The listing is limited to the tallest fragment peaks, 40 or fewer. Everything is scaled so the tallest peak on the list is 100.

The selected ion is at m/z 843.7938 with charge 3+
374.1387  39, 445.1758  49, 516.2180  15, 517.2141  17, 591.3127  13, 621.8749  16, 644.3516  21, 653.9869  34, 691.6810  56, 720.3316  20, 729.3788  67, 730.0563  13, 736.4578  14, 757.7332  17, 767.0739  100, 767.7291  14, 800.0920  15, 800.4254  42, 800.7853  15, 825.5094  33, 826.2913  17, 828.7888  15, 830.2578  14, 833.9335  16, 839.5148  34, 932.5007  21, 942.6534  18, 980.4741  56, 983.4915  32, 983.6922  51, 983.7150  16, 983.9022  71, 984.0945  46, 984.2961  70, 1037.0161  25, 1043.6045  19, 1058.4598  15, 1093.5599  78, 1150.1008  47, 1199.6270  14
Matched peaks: 736.4578 = y14++; 374.1387 = b3; 445.1758 = b4; 1058.4598 = b10; 720.3316 = b14++; 980.4741 = b19++; 1037.0161 = b20++; 1093.5599 = b21++; 1150.1008 = b22++; 1199.6270 = b23++
Top hit: (ac)-MEAAAGERAEPGNLAGVRHIILVL
Probability correct: 0.90
Lower-ranked matches: -
Mods: acetylation on the N-terminus
Chemical formula: C110H185N33O33S
Calculated monoisotopic mass: 2528.3533 Da
Error: +2.5 ppm
Backbone bonds with an ion: 9 of 23
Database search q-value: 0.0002
From protein: Cytosolic Fe-S cluster assembly factor NUBP2 (Nubp2, Q9R061)
Protein positions: 1-24
Species: Mus musculus
Measured neutral mass: 2528.360 Da
Order not shown by the fragments: M1-A3, A5-E10, P11-L14, A15-H19

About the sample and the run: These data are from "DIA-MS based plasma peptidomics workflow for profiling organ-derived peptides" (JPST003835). Sample species: Mus musculus. The sample: material: cerebellum; extract: endogenous peptide extract. The peptides went into the measurement without being digested by a protease. Note that the instrument was timsTOF HT.